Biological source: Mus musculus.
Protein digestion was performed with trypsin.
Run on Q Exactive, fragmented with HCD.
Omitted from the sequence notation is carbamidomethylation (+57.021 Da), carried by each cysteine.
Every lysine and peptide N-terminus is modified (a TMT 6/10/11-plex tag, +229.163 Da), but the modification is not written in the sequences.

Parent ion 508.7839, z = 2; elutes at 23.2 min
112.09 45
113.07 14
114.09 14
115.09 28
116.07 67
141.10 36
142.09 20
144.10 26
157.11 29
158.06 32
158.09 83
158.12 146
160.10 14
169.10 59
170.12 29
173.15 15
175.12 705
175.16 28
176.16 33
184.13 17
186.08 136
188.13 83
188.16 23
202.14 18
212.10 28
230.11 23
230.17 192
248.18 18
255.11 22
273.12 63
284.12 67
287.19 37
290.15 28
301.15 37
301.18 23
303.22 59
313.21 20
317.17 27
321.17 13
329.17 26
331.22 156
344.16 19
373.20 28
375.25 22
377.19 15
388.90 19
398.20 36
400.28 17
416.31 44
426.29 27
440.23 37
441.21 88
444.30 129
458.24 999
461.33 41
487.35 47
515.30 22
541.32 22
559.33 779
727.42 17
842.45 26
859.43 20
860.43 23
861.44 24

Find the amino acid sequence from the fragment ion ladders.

Precursor record: m/z 508.7839 | charge 2+ | neutral mass 1015.553 Da.

y series read C-terminus first; origin at water plus a proton (19.018):
y1 175.12: +156.10 = R
y2 290.15: +115.03 = D
y4 458.24: +168.09 = a gap (could be A + P, in either order)
Subtract the last y ion from the whole peptide (MH+): 558.32 = an unread stretch

b series, N-terminal end first, starting from the mass of a proton (1.007):
b1 331.22: +330.21 = T with the terminal +229.16
b2 444.30: +113.08 = L/I
b3 559.33: +115.03 = D
b5 727.42: +168.09 = a gap (could be A + P, in either order)
b6 842.45: +115.03 = D
(MH+ - H2O) less the final b ion: 156.10 = R

From these steps alone: TLD(168.09 Da)DR. Mass does not tell L from I, so L stands for either.

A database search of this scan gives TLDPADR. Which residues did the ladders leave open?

PA weighs 168.090, for the gap of 168.09.
The whole peptide comes to 1015.550 Da, against 1015.553 measured.

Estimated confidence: 98%
Annotated peaks: imm R-NH3 at 112.09 | int(PA-CO) at 141.10 | y1-H2O at 157.11 | y1-NH3 at 158.09 | int(PA) at 169.10 | y1 at 175.12 | cleaved tag at 230.17 | y2-NH3 at 273.12 | int(DPA) at 284.12 | y2 at 290.15 | a1 at 303.22 | b1 at 331.22 | y3-NH3 at 344.16 | a2 at 416.31 | b2-H2O at 426.29 | y4-H2O at 440.23 | y4-NH3 at 441.21 | b2 at 444.30 | y4 at 458.24 | b3-H2O at 541.32 | b3 at 559.33 | b5 at 727.42 | b6 at 842.45